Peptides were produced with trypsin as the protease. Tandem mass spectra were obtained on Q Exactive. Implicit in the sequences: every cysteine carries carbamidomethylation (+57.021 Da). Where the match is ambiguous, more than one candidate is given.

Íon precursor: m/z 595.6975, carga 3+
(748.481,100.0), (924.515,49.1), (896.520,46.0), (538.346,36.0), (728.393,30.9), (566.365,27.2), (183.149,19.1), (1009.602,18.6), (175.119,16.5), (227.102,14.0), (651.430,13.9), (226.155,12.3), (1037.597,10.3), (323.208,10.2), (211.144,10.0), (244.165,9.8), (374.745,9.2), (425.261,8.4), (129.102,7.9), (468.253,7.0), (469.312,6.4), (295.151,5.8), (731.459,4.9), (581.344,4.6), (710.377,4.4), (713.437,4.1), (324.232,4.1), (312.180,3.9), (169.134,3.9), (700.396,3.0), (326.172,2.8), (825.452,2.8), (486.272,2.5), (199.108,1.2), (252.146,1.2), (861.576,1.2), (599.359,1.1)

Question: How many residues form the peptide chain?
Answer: Residues: 15.

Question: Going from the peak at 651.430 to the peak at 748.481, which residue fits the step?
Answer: The interval measures 97.051 and matches proline (P), residue mass 97.053.

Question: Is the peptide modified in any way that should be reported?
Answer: None.

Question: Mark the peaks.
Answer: 175.119 y1 +R, 312.180 y2 +H, 425.261 y3 +L, 538.346 y4 +L, 651.430 y5 +I, 748.481 y6 +P, 374.745 y6++, 486.272 b4, 728.393 b6 +LE, 825.452 b7 +P, 924.515 b8 +V, 1037.597 b9 +I, 295.151 y2-NH3, 731.459 y6-NH3, 468.253 b4-H2O, 581.344 b5-H2O, 710.377 b6-H2O, 700.396 a6, 896.520 a8, 1009.602 a9, 183.149 int(IP-CO), 199.108 int(EP-CO), 211.144 int(IP), 227.102 int(EP), 326.172 int(EPV)

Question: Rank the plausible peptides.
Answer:
  ESLRLEPVIPILLHR (secure)